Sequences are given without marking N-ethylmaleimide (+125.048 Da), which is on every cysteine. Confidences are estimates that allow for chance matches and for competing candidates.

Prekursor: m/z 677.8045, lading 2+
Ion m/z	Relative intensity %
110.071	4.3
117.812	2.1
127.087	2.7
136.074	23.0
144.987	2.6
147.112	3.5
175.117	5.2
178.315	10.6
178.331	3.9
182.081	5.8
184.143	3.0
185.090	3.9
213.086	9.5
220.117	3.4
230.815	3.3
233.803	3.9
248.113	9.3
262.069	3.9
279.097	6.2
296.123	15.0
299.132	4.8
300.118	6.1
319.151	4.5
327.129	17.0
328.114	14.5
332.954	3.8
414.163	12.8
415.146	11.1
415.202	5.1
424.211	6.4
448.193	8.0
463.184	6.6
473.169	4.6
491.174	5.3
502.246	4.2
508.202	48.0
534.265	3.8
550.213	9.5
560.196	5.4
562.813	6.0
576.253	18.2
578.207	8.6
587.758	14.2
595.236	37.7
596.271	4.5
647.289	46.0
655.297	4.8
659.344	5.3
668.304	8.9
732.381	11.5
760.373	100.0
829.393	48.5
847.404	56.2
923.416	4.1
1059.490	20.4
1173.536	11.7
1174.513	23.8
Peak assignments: 182.081 y1 +Y; 296.123 y2 +N; 508.202 y4 +PD; 595.236 y5 +S; 448.193 b4; 576.253 b5 +Q; 647.289 b6 +A; 760.373 b7 +I; 847.404 b8 +S; 424.211 b8++; 1059.490 b10 +PD; 1173.536 b11 +N; 279.097 y2-NH3; 491.174 y4-NH3; 578.207 y5-NH3; 248.113 b2-H2O; 319.151 b3-H2O; 829.393 b8-H2O; 415.202 b8-H2O++; 732.381 a7; 185.090 internal SP; 213.086 internal PD; 300.118 internal SPD; 327.129 internal PDN; 414.163 internal SPDN; 110.071 imm. H; 136.074 imm. Y
Candidate: QHAE[Dehydrated]QAISPDNY
Certainty: 0.75

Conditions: Organisms in this study: Yarrowia lipolytica and Rhodotorula toruloides. Experimental condition: strain: IFO0880; material: cells; method: label-free data-dependent acquisition, Orbitrap Fusion Lumos. Protease for the digest: trypsin. Fragment ions were generated by HCD.